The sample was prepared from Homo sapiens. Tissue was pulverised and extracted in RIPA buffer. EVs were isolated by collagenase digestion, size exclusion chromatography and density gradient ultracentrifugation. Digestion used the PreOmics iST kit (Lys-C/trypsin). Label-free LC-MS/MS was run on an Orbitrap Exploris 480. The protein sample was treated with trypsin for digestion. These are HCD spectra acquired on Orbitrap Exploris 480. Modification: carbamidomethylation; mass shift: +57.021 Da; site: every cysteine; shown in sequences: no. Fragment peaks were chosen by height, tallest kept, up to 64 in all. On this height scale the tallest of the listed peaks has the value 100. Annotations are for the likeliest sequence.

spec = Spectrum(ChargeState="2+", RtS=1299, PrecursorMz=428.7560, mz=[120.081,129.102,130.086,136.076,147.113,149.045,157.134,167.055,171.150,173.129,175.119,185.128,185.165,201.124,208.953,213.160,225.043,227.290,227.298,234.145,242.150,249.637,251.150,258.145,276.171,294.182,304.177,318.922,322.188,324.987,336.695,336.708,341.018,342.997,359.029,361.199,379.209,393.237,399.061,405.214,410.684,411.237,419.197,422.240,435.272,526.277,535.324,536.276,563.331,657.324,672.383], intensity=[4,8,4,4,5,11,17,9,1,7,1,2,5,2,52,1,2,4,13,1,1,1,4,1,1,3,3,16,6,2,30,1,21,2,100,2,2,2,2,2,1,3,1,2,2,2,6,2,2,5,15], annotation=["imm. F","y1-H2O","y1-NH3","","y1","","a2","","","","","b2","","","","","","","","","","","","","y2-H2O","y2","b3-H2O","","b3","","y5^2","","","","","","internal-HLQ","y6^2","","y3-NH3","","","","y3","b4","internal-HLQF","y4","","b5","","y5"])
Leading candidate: AIHLQFK
Confidence: very high
PTMs: none; Elemental formula: C41H65N11O9; Calculated mass: 855.4967 Da; Share of listed intensity explained: 30%; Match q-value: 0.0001; Protein's organism: Homo sapiens